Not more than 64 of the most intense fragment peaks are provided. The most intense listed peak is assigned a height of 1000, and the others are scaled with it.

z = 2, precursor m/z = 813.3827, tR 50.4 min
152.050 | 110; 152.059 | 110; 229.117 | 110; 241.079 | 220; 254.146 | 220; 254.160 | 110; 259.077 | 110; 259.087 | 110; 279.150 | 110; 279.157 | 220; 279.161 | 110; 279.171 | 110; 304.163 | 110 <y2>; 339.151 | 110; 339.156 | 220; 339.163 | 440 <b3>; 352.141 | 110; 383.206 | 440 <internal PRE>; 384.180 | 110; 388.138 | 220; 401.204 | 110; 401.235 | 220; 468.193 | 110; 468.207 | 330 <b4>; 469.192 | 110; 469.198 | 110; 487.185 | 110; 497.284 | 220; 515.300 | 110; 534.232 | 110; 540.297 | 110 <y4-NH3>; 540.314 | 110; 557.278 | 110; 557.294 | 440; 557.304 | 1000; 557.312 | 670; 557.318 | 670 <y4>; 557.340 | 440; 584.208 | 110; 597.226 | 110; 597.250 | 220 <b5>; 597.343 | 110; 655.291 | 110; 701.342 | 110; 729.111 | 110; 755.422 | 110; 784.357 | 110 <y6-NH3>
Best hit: [-17.0265]-QQVEEEVEDPRER
Probability correct: 90%
Mods: cyclisation to pyroglutamate on the N-terminus
Formula: C66H104N20O28
Calculated monoisotopic mass: 1624.7329 Da
Error: +11.0 ppm
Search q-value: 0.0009
Protein's organism: Chlamydomonas reinhardtii
Precursor neutral mass: 1624.751 Da
Residues whose order the peaks leave open: Q1-V3, E6-D9, P10-R11, E12-R13

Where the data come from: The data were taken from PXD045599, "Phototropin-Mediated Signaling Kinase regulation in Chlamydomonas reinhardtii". Material from Chlamydomonas reinhardtii was analysed. Digestion: trypsin. The spectra were recorded on TripleTOF 5600.